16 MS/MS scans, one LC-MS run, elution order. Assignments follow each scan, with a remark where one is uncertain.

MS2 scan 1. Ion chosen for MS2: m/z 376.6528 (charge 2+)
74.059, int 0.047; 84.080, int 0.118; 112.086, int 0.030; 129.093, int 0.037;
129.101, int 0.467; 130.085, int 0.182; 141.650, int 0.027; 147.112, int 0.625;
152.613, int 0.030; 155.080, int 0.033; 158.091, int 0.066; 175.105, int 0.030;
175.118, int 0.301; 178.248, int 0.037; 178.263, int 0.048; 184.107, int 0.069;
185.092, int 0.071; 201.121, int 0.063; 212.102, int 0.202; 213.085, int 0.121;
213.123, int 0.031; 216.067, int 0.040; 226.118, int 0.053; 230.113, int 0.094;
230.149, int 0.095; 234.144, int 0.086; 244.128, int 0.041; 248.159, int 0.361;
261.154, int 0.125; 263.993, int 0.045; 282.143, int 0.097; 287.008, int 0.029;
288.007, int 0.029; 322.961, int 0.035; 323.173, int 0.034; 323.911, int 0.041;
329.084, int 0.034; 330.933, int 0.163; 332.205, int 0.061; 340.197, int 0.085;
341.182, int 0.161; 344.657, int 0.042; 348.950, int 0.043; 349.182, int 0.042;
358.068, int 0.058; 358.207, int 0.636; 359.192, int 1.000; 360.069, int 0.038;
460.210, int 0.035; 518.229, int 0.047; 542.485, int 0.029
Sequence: no confident match

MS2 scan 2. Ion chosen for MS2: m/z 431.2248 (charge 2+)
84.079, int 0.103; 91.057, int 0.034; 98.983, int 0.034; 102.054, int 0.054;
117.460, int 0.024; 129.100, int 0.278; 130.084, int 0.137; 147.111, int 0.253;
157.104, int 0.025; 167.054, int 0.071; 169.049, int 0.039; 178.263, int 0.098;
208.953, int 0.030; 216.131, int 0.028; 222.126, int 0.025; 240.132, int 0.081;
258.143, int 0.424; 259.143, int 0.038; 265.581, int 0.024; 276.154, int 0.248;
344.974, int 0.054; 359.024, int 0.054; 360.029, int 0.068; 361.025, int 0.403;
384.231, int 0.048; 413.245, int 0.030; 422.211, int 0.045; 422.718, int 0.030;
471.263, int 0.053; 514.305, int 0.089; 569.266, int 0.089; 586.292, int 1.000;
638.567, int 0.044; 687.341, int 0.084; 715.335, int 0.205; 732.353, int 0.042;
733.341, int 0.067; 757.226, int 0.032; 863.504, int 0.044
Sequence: none found

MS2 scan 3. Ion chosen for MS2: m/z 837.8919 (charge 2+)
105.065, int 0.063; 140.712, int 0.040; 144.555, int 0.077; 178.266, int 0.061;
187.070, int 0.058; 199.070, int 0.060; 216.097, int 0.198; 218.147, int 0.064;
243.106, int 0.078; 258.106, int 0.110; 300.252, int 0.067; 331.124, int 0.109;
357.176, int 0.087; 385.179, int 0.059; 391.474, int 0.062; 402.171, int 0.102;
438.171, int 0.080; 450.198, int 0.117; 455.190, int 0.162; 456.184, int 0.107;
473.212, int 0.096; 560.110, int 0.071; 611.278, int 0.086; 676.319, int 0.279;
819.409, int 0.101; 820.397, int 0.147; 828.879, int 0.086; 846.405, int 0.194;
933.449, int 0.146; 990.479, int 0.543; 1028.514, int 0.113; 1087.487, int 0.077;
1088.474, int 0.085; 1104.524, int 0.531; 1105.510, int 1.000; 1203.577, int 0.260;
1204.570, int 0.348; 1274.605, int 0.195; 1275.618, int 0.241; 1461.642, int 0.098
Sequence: not identified

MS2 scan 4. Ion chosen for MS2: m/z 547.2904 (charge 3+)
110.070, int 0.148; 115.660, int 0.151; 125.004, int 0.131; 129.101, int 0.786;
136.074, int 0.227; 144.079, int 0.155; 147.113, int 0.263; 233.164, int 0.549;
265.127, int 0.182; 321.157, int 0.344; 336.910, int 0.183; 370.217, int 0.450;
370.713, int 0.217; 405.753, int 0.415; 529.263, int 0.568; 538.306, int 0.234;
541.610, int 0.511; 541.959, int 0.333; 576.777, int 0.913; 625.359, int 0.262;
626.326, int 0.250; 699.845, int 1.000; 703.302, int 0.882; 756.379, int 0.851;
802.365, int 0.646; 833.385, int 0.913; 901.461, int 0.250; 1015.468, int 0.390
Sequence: KLFVHNVVC[+71.0371]HAC[+71.0371]K
Probability correct: 90%
Alternatives: none close
Peak identities:
147.113  y1
321.157  y2
529.263  y4
265.127  y4 2+
703.302  y5
802.365  y6
1015.468  y8
576.777  y9 2+
699.845  y11 2+
756.379  y12 2+
370.217  b6 2+
129.101  y1-H2O
541.610  precursor-NH3 3+
110.070  imm H

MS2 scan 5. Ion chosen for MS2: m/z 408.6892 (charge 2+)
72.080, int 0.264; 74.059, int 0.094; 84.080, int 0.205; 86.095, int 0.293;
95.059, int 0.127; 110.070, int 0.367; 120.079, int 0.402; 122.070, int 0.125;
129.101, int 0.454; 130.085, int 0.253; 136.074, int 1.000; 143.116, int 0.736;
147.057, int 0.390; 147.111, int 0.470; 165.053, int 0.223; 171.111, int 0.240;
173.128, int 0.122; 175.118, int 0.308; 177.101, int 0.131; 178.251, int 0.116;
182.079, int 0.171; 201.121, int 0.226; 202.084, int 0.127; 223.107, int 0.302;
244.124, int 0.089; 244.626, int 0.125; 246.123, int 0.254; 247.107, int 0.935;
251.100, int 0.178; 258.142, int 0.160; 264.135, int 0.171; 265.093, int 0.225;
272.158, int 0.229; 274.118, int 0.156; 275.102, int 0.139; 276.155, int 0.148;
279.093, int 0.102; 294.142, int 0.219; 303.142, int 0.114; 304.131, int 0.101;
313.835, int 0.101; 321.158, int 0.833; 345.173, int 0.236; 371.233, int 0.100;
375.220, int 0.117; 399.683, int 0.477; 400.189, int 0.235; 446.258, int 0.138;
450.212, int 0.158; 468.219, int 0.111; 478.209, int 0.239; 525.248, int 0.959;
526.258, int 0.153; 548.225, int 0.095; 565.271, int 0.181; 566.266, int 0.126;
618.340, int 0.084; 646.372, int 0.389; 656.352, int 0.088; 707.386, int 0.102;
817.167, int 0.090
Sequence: unassigned

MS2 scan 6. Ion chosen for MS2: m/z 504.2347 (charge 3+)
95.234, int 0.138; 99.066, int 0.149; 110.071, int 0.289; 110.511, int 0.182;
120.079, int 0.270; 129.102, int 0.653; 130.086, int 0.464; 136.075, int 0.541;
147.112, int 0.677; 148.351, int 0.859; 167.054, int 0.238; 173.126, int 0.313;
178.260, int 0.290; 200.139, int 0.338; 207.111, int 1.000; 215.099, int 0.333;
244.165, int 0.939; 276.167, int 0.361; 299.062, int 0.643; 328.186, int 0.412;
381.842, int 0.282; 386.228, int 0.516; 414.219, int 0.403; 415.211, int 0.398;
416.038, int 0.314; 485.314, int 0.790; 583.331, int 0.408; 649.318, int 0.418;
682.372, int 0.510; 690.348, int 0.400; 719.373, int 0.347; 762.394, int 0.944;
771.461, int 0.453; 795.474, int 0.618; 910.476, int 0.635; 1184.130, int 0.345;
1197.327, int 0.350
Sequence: unassigned

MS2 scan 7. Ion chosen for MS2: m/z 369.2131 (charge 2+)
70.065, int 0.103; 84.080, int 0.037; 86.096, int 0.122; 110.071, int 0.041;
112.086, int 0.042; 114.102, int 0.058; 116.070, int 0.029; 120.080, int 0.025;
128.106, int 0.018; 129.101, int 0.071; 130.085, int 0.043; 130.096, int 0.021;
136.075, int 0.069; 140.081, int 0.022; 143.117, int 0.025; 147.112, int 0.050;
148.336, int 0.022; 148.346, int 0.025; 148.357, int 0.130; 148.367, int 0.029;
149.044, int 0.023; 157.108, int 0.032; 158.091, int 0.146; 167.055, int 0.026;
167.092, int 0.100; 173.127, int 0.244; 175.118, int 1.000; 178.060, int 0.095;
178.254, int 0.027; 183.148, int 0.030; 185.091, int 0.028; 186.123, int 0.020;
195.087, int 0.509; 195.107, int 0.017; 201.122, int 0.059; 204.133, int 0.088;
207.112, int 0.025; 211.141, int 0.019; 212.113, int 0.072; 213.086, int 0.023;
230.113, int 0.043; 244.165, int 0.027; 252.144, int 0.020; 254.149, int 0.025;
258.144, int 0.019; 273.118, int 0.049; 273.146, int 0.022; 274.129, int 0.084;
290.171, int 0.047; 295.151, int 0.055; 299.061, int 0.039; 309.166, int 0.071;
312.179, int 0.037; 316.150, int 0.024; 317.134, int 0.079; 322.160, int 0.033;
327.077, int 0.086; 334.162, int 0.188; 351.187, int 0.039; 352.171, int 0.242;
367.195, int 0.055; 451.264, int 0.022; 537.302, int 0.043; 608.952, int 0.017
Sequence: SLGLYGK
Probability correct: 60%
Alternatives: anything else (confidence 40%)
Peak identities:
147.112  y1
204.133  y2
367.195  y3
537.302  y5
201.122  b2
258.144  b3
129.101  y1-H2O
130.085  y1-NH3
186.123  y2-H2O
173.127  a2
84.080  imm K-NH3
86.096  imm L/I
136.075  imm Y

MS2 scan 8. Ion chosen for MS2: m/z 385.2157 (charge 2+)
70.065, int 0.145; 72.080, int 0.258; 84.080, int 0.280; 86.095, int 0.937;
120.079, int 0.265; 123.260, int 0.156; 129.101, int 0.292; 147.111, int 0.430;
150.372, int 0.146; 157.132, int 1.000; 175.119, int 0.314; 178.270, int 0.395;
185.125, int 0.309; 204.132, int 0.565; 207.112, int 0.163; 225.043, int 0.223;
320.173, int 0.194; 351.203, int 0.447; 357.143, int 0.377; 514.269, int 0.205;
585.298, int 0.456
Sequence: ALAYFGK
Probability correct: 90%
Alternatives: none close
Backbone bonds with an ion: 5 of 6
Residues whose order the peaks leave open: A1-L2
Peak identities:
147.111  y1
204.132  y2
351.203  y3
514.269  y4
585.298  y5
185.125  b2
129.101  y1-H2O
157.132  a2
84.080  imm K-NH3
86.095  imm L/I
120.079  imm F

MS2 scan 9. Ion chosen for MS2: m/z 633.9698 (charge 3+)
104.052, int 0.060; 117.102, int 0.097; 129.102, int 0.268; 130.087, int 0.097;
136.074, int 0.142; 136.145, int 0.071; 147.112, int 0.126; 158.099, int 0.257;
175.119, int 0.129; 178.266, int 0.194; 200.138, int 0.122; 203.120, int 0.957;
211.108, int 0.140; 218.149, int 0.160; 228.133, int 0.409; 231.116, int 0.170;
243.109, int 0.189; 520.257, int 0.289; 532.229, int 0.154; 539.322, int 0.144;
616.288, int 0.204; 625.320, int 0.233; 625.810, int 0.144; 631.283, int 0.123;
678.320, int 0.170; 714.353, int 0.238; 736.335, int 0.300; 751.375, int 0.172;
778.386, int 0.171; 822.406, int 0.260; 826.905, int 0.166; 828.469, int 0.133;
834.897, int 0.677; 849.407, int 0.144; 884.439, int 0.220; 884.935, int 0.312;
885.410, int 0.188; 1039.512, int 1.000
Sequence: no confident match

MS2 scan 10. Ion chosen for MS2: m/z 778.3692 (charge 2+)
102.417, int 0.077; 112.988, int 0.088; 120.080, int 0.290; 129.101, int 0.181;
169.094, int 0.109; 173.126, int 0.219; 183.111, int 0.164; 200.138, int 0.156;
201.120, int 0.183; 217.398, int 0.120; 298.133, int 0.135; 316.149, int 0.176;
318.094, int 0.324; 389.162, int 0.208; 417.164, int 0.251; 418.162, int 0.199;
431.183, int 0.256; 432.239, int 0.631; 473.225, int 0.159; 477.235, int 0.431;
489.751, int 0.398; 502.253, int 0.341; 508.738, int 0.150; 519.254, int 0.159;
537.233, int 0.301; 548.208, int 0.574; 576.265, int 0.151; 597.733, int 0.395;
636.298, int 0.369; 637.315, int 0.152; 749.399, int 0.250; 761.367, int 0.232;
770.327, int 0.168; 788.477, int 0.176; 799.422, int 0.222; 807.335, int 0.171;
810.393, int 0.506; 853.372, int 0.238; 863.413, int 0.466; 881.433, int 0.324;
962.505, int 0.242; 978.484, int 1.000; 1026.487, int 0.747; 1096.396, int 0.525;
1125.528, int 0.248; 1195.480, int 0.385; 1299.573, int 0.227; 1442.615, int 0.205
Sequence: KSDSGSTSGGSKSQSR
Probability correct: 45%
Alternatives: anything else (confidence 55%)
Peak identities:
477.235  y4
749.399  y7
807.335  b9

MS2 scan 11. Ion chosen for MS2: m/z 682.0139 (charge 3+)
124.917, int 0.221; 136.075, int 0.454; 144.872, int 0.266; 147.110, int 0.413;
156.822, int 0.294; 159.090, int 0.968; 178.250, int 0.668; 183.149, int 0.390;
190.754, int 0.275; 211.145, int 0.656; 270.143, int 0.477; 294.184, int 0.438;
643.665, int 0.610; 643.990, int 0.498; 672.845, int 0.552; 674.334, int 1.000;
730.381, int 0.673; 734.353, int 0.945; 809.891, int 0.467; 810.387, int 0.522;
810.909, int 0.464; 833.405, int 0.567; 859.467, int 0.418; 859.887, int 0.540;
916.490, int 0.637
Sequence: no confident match

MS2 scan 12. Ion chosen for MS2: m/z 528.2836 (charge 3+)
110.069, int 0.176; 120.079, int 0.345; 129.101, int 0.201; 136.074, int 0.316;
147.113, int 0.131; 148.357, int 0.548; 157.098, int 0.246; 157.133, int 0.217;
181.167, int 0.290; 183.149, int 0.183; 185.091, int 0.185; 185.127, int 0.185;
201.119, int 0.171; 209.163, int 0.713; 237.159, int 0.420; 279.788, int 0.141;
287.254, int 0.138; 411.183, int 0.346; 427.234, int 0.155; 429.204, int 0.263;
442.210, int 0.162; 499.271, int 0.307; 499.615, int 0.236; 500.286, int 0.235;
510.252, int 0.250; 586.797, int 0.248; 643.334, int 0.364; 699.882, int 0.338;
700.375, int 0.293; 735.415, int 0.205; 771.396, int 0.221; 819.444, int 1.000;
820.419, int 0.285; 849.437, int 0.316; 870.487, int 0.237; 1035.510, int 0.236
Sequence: SPILHWNEFQALK
Probability correct: 99%
Alternatives: none close
Backbone bonds with an ion: 8 of 12
Residues whose order the peaks leave open: E8-L12
Peak identities:
147.113  y1
735.415  y6
849.437  y7
1035.510  y8
586.797  y9 2+
643.334  y10 2+
699.882  y11 2+
499.271  y12 3+
185.091  b2
129.101  y1-H2O
157.098  a2
110.069  imm H
120.079  imm F

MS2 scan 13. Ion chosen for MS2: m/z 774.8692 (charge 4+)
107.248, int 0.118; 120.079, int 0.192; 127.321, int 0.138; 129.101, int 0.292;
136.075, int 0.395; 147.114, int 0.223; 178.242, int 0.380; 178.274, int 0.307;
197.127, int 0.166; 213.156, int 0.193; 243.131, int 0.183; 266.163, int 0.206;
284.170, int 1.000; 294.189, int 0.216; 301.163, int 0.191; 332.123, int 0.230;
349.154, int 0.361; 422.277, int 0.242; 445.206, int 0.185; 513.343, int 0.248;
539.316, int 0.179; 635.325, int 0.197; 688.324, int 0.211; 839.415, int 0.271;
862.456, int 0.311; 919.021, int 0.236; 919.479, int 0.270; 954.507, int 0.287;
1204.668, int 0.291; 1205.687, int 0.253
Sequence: none found

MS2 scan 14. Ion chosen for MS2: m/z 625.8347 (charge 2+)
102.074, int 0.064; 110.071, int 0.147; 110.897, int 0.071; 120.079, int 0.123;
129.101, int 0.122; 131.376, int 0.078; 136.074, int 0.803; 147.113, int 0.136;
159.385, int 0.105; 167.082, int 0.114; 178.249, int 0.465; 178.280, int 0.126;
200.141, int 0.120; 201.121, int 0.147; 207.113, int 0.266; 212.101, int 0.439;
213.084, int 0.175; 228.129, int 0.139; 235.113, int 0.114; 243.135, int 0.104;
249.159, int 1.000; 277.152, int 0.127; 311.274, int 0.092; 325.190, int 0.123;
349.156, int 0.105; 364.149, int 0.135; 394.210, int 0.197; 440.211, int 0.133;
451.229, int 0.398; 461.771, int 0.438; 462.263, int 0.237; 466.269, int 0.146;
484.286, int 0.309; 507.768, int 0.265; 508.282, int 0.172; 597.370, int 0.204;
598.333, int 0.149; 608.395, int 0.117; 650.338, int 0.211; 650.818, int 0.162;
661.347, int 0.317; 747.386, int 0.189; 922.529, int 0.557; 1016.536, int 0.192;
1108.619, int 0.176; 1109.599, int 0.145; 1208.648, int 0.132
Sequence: no reliable match

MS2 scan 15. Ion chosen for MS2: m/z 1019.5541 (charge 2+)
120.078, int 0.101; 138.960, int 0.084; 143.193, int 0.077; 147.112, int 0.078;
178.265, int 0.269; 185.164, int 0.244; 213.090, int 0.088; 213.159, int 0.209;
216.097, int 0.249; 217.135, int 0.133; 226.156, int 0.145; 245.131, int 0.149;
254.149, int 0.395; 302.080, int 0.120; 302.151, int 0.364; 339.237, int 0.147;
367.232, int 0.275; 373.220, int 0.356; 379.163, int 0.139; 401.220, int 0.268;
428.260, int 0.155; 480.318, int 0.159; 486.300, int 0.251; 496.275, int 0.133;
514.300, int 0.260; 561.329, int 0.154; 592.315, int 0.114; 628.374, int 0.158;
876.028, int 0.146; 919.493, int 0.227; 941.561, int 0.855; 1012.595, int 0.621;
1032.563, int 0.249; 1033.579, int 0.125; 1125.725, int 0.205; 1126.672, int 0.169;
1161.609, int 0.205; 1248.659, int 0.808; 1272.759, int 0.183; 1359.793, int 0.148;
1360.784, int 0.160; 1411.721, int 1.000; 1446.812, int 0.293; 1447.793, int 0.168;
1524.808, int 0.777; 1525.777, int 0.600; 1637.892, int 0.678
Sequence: FPGVILYSEIYQVTGPVR
Probability correct: 99%
Alternatives: none close
Backbone bonds with an ion: 10 of 17
Residues whose order the peaks leave open: F1-P2, E9-I10, Y11-Q12, V13-T14, G15-R18
Peak identities:
428.260  y4
628.374  y6
919.493  y8
1161.609  y10
1248.659  y11
1411.721  y12
1524.808  y13
1637.892  y14
245.131  b2
302.151  b3
401.220  b4
514.300  b5
217.135  a2
185.164  int VI-CO
213.159  int VI
254.149  int PGV
367.232  int PGVI
480.318  int PGVIL
120.078  imm F

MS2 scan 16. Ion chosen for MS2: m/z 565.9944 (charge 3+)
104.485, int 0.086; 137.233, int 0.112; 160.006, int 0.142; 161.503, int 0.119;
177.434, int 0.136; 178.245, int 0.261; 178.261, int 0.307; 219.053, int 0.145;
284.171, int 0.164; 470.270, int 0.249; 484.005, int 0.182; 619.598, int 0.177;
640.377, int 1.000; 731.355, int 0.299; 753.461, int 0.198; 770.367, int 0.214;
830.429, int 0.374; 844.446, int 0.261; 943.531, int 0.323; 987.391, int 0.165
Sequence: VPDIIYELIGIVSHK
Probability correct: 90%
Alternatives: none close
Backbone bonds with an ion: 5 of 14
Residues whose order the peaks leave open: V1-E7, G10-I11, V12-S13, H14-K15
Peak identities:
284.171  y2
470.270  y4
640.377  y6
753.461  y7
830.429  b7

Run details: The sample: organism: Saccharomyces cerevisiae. The enzyme used for digestion was trypsin. Fragmentation by HCD.